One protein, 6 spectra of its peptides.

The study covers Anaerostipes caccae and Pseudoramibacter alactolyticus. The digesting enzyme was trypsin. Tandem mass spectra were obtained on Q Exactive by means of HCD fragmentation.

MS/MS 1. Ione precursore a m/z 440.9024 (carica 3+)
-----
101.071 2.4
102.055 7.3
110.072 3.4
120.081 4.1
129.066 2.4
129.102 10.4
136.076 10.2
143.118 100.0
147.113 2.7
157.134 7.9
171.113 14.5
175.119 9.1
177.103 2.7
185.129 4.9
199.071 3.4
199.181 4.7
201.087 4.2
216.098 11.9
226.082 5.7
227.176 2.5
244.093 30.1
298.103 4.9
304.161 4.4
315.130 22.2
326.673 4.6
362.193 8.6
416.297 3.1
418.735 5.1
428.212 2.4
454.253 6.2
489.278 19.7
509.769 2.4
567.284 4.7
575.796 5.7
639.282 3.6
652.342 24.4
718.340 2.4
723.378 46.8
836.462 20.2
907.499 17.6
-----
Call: GINEAIAYGKER (prob. 99%)
Peak assignments:
-----
101.071 2.4 (?)
102.055 7.3 (Imm-E)
110.072 3.4 (?)
120.081 4.1 (?)
129.066 2.4 (?)
129.102 10.4 (?)
136.076 10.2 (Imm-Y)
143.118 100.0 (a2)
147.113 2.7 (?)
157.134 7.9 (int. AI-CO)
171.113 14.5 (b2)
175.119 9.1 (y1)
177.103 2.7 (?)
185.129 4.9 (int. AI)
199.071 3.4 (?)
199.181 4.7 (?)
201.087 4.2 (int. EA)
216.098 11.9 (int. NE-CO)
226.082 5.7 (int. NE-H2O)
227.176 2.5 (?)
244.093 30.1 (int. NE)
298.103 4.9 (?)
304.161 4.4 (y2)
315.130 22.2 (int. NEA)
326.673 4.6 (y5(2+))
362.193 8.6 (y6(2+))
416.297 3.1 (?)
418.735 5.1 (y7(2+))
428.212 2.4 (int. INEA)
454.253 6.2 (y8(2+))
489.278 19.7 (y4)
509.769 2.4 (y9-H2O(2+))
567.284 4.7 (y10-NH3(2+))
575.796 5.7 (y10(2+))
639.282 3.6 (?)
652.342 24.4 (y5)
718.340 2.4 (?)
723.378 46.8 (y6)
836.462 20.2 (y7)
907.499 17.6 (y8)
-----

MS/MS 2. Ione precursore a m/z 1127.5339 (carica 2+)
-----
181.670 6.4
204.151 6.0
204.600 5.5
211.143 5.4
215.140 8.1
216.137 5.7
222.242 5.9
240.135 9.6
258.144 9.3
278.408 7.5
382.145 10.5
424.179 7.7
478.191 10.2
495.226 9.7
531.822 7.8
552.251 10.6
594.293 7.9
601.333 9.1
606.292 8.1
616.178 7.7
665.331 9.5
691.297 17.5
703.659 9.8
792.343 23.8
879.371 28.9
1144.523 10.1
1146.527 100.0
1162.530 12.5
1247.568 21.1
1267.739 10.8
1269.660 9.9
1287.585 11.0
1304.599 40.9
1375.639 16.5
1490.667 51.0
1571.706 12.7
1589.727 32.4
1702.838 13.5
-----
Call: GISM(ox)FLVDAGTPGLSTGNEEDK (prob. 99%)
Peak assignments:
-----
181.670 6.4 (?)
204.151 6.0 (?)
204.600 5.5 (?)
211.143 5.4 (?)
215.140 8.1 (?)
216.137 5.7 (?)
222.242 5.9 (?)
240.135 9.6 (b3-H2O)
258.144 9.3 (b3)
278.408 7.5 (?)
382.145 10.5 (int. SM(ox)F)
424.179 7.7 (?)
478.191 10.2 (?)
495.226 9.7 (int. ISM(ox)F)
531.822 7.8 (?)
552.251 10.6 (b5)
594.293 7.9 (?)
601.333 9.1 (b6-CH4SO)
606.292 8.1 (?)
616.178 7.7 (?)
665.331 9.5 (b6)
691.297 17.5 (y6)
703.659 9.8 (?)
792.343 23.8 (y7)
879.371 28.9 (y8)
1144.523 10.1 (?)
1146.527 100.0 (y11)
1162.530 12.5 (?)
1247.568 21.1 (y12)
1267.739 10.8 (?)
1269.660 9.9 (?)
1287.585 11.0 (y13-NH3)
1304.599 40.9 (y13)
1375.639 16.5 (y14)
1490.667 51.0 (y15)
1571.706 12.7 (y16-H2O)
1589.727 32.4 (y16)
1702.838 13.5 (y17)
-----

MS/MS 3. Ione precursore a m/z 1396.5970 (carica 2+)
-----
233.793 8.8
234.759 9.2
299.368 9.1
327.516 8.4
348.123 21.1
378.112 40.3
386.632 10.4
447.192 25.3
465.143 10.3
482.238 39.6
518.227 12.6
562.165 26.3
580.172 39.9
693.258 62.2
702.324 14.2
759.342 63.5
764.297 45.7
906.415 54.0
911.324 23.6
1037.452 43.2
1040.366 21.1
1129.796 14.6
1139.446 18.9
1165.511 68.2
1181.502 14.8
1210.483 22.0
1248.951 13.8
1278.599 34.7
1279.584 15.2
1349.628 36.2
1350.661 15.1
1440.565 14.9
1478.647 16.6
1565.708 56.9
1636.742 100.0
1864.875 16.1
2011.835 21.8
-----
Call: C(cam)YASDIAM(ox)EVASEAIQMFGGYGYSR (prob. 90%)
Peak assignments:
-----
233.793 8.8 (?)
234.759 9.2 (?)
299.368 9.1 (?)
327.516 8.4 (?)
348.123 21.1 (int. AM(ox)E)
378.112 40.3 (?)
386.632 10.4 (?)
447.192 25.3 (int. DIAM(ox))
465.143 10.3 (?)
482.238 39.6 (y4)
518.227 12.6 (?)
562.165 26.3 (?)
580.172 39.9 (?)
693.258 62.2 (?)
702.324 14.2 (y6)
759.342 63.5 (y7)
764.297 45.7 (?)
906.415 54.0 (y8)
911.324 23.6 (?)
1037.452 43.2 (y9)
1040.366 21.1 (?)
1129.796 14.6 (?)
1139.446 18.9 (?)
1165.511 68.2 (y10)
1181.502 14.8 (?)
1210.483 22.0 (?)
1248.951 13.8 (?)
1278.599 34.7 (y11)
1279.584 15.2 (?)
1349.628 36.2 (y12)
1350.661 15.1 (?)
1440.565 14.9 (?)
1478.647 16.6 (?)
1565.708 56.9 (y14)
1636.742 100.0 (y15)
1864.875 16.1 (y17)
2011.835 21.8 (?)
-----

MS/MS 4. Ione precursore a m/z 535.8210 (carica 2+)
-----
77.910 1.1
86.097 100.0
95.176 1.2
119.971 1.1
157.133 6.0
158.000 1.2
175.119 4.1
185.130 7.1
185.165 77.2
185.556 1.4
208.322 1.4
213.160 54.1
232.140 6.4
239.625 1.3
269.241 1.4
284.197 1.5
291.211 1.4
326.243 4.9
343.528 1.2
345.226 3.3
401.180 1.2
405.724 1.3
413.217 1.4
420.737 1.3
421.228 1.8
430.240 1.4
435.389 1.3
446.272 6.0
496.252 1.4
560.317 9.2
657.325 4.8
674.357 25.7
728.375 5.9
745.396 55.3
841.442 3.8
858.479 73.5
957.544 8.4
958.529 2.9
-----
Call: IVIANNTIGR (prob. 99%)
Peak assignments:
-----
77.910 1.1 (?)
86.097 100.0 (Imm-L/I)
95.176 1.2 (?)
119.971 1.1 (?)
157.133 6.0 (int. IA-CO)
158.000 1.2 (?)
175.119 4.1 (y1)
185.130 7.1 (int. IA)
185.165 77.2 (a2)
185.556 1.4 (?)
208.322 1.4 (?)
213.160 54.1 (b2)
232.140 6.4 (y2)
239.625 1.3 (?)
269.241 1.4 (?)
284.197 1.5 (int. VIA)
291.211 1.4 (?)
326.243 4.9 (b3)
343.528 1.2 (?)
345.226 3.3 (y3)
401.180 1.2 (int. ANNT)
405.724 1.3 (?)
413.217 1.4 (int. IANN)
420.737 1.3 (y8-H2O(2+))
421.228 1.8 (y8-NH3(2+))
430.240 1.4 (?)
435.389 1.3 (?)
446.272 6.0 (y4)
496.252 1.4 (?)
560.317 9.2 (y5)
657.325 4.8 (y6-NH3)
674.357 25.7 (y6)
728.375 5.9 (y7-NH3)
745.396 55.3 (y7)
841.442 3.8 (?)
858.479 73.5 (y8)
957.544 8.4 (y9)
958.529 2.9 (?)
-----

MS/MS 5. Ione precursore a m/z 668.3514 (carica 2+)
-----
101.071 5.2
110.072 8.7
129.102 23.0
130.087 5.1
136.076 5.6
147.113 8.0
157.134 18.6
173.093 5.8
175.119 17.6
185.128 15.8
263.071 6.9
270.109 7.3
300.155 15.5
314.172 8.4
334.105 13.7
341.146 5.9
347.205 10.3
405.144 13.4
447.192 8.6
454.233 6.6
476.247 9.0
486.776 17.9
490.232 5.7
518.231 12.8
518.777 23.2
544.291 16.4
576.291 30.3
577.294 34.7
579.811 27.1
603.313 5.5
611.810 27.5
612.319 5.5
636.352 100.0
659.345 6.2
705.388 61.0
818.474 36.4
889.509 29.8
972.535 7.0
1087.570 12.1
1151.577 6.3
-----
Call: IADM(ox)AIKTETAR (prob. 99%)
Peak assignments:
-----
101.071 5.2 (?)
110.072 8.7 (?)
129.102 23.0 (?)
130.087 5.1 (?)
136.076 5.6 (?)
147.113 8.0 (?)
157.134 18.6 (a2)
173.093 5.8 (int. TA)
175.119 17.6 (y1)
185.128 15.8 (b2)
263.071 6.9 (int. DM(ox))
270.109 7.3 (?)
300.155 15.5 (b3)
314.172 8.4 (?)
334.105 13.7 (int. ADM(ox))
341.146 5.9 (?)
347.205 10.3 (y3)
405.144 13.4 (int. ADM(ox)A)
447.192 8.6 (b4)
454.233 6.6 (b5-CH4SO)
476.247 9.0 (y4)
486.776 17.9 (y9-CH4SO(2+))
490.232 5.7 (a5)
518.231 12.8 (b5)
518.777 23.2 (y9(2+))
544.291 16.4 (y10-CH4SO(2+))
576.291 30.3 (y10(2+))
577.294 34.7 (y5)
579.811 27.1 (y11-CH4SO(2+))
603.313 5.5 (?)
611.810 27.5 (y11(2+))
612.319 5.5 (?)
636.352 100.0 (parent-CH4SO(2+))
659.345 6.2 (parent-H2O(2+))
705.388 61.0 (y6)
818.474 36.4 (y7)
889.509 29.8 (y8)
972.535 7.0 (?)
1087.570 12.1 (y10-CH4SO)
1151.577 6.3 (y10)
-----

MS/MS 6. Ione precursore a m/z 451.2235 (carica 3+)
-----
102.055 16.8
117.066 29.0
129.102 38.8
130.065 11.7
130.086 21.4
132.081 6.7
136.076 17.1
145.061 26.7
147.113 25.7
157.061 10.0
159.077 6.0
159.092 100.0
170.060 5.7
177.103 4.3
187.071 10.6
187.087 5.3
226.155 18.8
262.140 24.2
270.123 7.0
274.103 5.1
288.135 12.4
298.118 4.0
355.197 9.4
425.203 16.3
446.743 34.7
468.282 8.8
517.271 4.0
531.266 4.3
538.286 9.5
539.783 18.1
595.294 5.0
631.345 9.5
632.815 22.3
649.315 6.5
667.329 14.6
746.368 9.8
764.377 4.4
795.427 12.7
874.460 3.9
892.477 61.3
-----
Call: SGEWPKEIYDK (prob. 99%)
Peak assignments:
-----
102.055 16.8 (Imm-E)
117.066 29.0 (a2)
129.102 38.8 (y1-H2O)
130.065 11.7 (?)
130.086 21.4 (y1-NH3)
132.081 6.7 (?)
136.076 17.1 (Imm-Y)
145.061 26.7 (b2)
147.113 25.7 (y1)
157.061 10.0 (?)
159.077 6.0 (int. GE-CO)
159.092 100.0 (Imm-W)
170.060 5.7 (?)
177.103 4.3 (?)
187.071 10.6 (int. GE)
187.087 5.3 (?)
226.155 18.8 (int. PK)
262.140 24.2 (y2)
270.123 7.0 (?)
274.103 5.1 (b3)
288.135 12.4 (?)
298.118 4.0 (?)
355.197 9.4 (int. PKE)
425.203 16.3 (y3)
446.743 34.7 (y7(2+))
468.282 8.8 (int. PKEI)
517.271 4.0 (?)
531.266 4.3 (y8-NH3(2+))
538.286 9.5 (y4)
539.783 18.1 (y8(2+))
595.294 5.0 (y9-H2O(2+))
631.345 9.5 (int. PKEIY)
632.815 22.3 (y10(2+))
649.315 6.5 (y5-H2O)
667.329 14.6 (y5)
746.368 9.8 (int. PKEIYD)
764.377 4.4 (?)
795.427 12.7 (y6)
874.460 3.9 (y7-H2O)
892.477 61.3 (y7)
-----

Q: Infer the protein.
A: Acyl-CoA dehydrogenase, C-terminal domain protein (ANACAC_01346, B0MCQ4, Anaerostipes caccae).

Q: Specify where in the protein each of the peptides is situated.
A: SGEWPKEIYDK (34-44), GISMFLVDAGTPGLSTGNEEDK (178-199), GINEAIAYGKER (255-266), IADMAIKTETAR (283-294), CYASDIAMEVASEAIQMFGGYGYSR (319-343), IVIANNTIGR (369-378).

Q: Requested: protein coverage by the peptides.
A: 92/378 residues (24%).